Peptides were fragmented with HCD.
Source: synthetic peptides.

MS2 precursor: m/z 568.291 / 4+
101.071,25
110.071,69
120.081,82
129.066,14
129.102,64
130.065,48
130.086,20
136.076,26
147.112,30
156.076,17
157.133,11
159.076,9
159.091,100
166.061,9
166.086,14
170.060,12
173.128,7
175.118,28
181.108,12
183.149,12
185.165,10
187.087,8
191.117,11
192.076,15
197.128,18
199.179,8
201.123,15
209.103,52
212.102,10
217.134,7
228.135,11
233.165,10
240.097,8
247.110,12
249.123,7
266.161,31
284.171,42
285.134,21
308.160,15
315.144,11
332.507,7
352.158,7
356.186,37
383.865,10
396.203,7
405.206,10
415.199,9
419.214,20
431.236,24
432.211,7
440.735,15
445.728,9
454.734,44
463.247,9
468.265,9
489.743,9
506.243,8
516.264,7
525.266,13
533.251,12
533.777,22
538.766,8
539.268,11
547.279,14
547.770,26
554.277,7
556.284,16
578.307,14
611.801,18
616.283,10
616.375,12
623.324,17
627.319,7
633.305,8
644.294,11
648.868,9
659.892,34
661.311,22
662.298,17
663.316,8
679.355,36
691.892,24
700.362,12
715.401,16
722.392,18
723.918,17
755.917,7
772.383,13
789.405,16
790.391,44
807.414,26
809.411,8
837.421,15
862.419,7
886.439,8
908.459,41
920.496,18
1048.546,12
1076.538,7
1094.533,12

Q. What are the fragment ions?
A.
147.11 y1
284.17 y2
431.24 y3
578.31 y4
679.36 y5
807.41 y6
920.50 y7
1048.55 y8
209.10 b2
623.32 b6
722.39 b7
837.42 b8
419.21 b8(2+)
908.46 b9
454.73 b9(2+)
1094.53 b10
547.77 b10(2+)
611.80 b11(2+)
129.10 y1-18
130.09 y1-17
266.16 y2-18
789.41 y6-18
790.39 y6-17
516.26 y8-17(2+)
445.73 b9-18(2+)
538.77 b10-18(2+)
181.11 a2
228.14 QV internal
249.12 TF internal
285.13 FH internal
315.14 WQ internal
533.25 TFFH internal
556.28 WQQI internal
101.07 imm. Q
110.07 imm. H
120.08 imm. F
159.09 imm. W
539.27 b10-18(2+) iso1

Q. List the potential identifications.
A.
- AHSKAQVDAWQQIQTFFHK [99%]

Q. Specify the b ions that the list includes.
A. b2, b6, b7, b8, b9, b10 and b11.

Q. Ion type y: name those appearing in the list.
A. y1, y2, y3, y4, y5, y6, y7 and y8.

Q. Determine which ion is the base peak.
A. The signal at m/z 159.091 is annotated imm. W: the immonium ion of tryptophan.